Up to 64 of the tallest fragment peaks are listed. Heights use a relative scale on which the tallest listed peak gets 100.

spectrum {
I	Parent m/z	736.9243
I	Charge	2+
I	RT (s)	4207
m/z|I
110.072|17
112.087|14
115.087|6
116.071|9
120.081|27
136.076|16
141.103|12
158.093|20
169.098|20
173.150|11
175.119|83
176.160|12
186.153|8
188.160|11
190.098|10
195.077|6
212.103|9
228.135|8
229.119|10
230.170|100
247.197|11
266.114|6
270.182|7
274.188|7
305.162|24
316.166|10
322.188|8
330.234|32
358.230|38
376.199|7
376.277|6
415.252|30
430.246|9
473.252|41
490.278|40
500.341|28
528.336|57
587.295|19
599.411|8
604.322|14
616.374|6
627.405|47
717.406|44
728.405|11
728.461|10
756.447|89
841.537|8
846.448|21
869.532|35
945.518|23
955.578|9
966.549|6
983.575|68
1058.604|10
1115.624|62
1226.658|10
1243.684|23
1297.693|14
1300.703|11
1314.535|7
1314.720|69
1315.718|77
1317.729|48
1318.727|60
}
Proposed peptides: {"[+229.1629]-QGLVELNPAFR": "very strong, 99%"}
Modified residues: a TMT 6/10/11-plex tag on the N-terminus
Calculated mass: 1471.8350 Da
Precursor error: -0.6 ppm
Cleavages seen: 9 of 10
Organism: Drosophila melanogaster
Interpreted peaks: 112.087 immonium R-NH3 | 120.081 immonium F | 141.103 int PA-CO | 158.093 y1-NH3 | 169.098 int PA | 175.119 y1 | 212.103 int NP | 228.135 int LN | 229.119 int VE | 230.170 cleaved tag | 270.182 int GLV | 305.162 y2-NH3 | 316.166 int PAF | 322.188 y2 | 330.234 a1 | 358.230 b1 | 376.199 y3-NH3 | 415.252 b2 | 473.252 y4-NH3 | 490.278 y4 | 500.341 a3 | 528.336 b3 | 587.295 y5-NH3 | 599.411 a4 | 604.322 y5 | 627.405 b4 | 717.406 y6 | 756.447 b5 | 841.537 a6 | 846.448 y7 | 869.532 b6 | 945.518 y8 | 955.578 a7 | 966.549 b7-NH3 | 983.575 b7 | 1058.604 y9 | 1115.624 y10

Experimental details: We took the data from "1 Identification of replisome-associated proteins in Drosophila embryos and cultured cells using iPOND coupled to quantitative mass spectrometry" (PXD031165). Biological source: Drosophila melanogaster. Experimental condition: extract: iPOND streptavidin pull-down of EdU-labelled nascent chromatin; multiplexed conditions: EdU pulse and thymidine chase replicates. Proteins were subjected to digestion with trypsin. Fragmentation method: HCD.